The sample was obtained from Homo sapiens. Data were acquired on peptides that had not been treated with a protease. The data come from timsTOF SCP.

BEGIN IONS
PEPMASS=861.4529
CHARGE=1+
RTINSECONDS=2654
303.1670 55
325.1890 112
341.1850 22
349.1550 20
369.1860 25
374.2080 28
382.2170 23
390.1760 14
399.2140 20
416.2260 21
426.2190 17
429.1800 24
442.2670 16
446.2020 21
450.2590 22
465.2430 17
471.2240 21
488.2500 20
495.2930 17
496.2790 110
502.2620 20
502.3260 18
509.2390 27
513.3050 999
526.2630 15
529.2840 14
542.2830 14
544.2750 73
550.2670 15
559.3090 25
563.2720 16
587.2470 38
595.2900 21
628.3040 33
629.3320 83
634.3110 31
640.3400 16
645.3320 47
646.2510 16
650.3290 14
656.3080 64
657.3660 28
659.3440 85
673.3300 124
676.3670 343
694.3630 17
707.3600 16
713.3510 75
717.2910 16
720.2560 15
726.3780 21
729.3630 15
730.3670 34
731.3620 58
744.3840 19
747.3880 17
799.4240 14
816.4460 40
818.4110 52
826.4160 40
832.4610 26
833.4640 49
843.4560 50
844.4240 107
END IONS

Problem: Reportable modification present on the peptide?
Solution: No.

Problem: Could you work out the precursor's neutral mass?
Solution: 860.446 Da, found by subtracting 1.00728 from the m/z and multiplying the difference by 1.

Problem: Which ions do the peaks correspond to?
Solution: 303.1670: y3, 513.3050: y5, 676.3670: y6, 349.1550: b3, 446.2020: b4, 673.3300: b6, 730.3670: b7, 399.2140: y4-17, 496.2790: y5-17, 659.3440: y6-17, 429.1800: b4-17, 656.3080: b6-17, 645.3320: a6, 843.4560: parent-18, 844.4240: parent-17, 325.1890: int PLN, 374.2080: int YPL, 488.2500: int YPLN, 502.2620: int QYPL

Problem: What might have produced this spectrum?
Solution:
1. GQYPLNGI, 0.99

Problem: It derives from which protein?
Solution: Bromodomain adjacent to zinc finger domain protein 2A (BAZ2A, Q9UIF9), residues 119 to 126.

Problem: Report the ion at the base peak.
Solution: The peak at m/z 513.3050 is y5: the last 5 residues (PLNGI), charge 1+.